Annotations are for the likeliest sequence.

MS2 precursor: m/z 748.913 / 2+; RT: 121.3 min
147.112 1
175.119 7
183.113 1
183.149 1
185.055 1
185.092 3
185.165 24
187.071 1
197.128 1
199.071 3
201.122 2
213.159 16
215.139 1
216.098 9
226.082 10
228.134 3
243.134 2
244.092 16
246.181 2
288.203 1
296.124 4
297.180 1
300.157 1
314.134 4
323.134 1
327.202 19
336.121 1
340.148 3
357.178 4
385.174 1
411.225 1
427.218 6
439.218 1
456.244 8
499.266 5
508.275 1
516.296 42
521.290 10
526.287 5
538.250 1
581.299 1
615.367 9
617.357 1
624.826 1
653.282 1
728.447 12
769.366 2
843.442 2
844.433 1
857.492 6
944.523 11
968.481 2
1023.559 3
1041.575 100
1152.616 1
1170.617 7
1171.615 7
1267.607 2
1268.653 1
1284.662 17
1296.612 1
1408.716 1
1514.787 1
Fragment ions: 175.119 is y1; 288.203 is y2; 516.296 is y4; 615.367 is y5; 728.447 is y6; 857.492 is y7; 944.523 is y8; 1041.575 is y9; 521.290 is y9 2+; 1170.617 is y10; 1284.662 is y11; 213.159 is b2; 327.202 is b3; 456.244 is b4; 769.366 is b7; 499.266 is y4-NH3; 1023.559 is y9-H2O; 1152.616 is y10-H2O; 439.218 is b4-NH3; 185.165 is a2; 185.092 is int. PS; 197.128 is int. VP; 215.139 is int. EL-CO; 216.098 is int. NE-CO; 226.082 is int. NE-H2O; 228.134 is int. IN; 243.134 is int. EL; 244.092 is int. NE; 296.124 is int. EPS-H2O; 314.134 is int. EPS; 357.178 is int. INE; 427.218 is int. PSEL; 526.287 is int. PSELV; 1171.615 is y10 M+1
Best candidate: VINEPSELVPMLR (0.99)
Elemental formula: C66H113N17O20S; Calculated monoisotopic mass: 1495.8069 Da; Share of listed intensity explained: 90%; Stretches of unproven order: V1-I2, P10-M11

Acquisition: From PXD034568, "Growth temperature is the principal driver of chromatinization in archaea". Anaerobic 10-day cultures pelleted; PreOmics iST kit lysis, sonication, Trypsin/LysC digestion; 100 µg loaded. Label-free DDA on Q Exactive with nano- or micro-flow C18 LC, positive mode, HCD top-12/top-10. Sample details: organism: Methanomassiliicoccus luminyensis; strain: DSM 25720; material: cells; extract: whole cell extract; time: 10 days growth. Protein digestion was performed with trypsin. Spectra from Q Exactive, fragmentation method HCD.